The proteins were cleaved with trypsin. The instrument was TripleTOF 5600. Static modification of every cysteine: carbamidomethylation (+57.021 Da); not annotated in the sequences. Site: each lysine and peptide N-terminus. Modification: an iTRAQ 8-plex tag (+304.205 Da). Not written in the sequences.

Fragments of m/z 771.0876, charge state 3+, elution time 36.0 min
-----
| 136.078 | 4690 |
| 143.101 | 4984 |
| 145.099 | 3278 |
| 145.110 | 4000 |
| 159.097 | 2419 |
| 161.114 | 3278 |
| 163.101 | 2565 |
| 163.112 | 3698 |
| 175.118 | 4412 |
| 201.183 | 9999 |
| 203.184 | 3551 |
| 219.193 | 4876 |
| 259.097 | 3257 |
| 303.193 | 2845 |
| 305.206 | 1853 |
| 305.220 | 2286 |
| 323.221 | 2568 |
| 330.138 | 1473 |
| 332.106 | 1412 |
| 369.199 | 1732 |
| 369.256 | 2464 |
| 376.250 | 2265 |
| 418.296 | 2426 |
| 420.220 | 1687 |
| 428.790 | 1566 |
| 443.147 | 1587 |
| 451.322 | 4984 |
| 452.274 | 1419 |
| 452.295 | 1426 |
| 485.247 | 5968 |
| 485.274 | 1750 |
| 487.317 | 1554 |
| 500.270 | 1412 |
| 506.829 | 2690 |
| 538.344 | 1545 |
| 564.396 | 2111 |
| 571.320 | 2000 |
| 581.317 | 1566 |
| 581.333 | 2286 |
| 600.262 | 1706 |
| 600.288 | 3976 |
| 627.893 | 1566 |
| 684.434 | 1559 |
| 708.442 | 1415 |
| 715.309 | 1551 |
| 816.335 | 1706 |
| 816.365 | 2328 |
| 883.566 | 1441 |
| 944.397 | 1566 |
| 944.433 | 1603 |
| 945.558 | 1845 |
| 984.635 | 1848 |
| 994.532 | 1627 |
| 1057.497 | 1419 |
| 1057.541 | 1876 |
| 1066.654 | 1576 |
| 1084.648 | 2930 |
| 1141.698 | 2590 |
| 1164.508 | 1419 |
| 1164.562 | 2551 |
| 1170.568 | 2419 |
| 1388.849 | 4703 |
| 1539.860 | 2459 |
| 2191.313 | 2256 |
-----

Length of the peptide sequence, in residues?
13 residues in total.

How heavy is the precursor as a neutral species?
2310.241 Da, i.e. (m/z − 1.00728) × 3.

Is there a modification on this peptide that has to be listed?
No, there is none to report.

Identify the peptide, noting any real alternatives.
KFQELLQTDDFYR (99%)

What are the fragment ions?
136.078 → imm Y
175.118 → y_1+
369.256 → b_1++
485.247 → y_3+
506.829 → b_3++
600.288 → y_4+
627.893 → b_5++
684.434 → b_6++
715.309 → y_5+
816.365 → y_6+
944.397 → y_7+
984.635 → a_3+
1057.497 → y_8+
1141.698 → b_4+
1170.568 → y_9+

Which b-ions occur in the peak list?
b1, b3, b4, b5 and b6.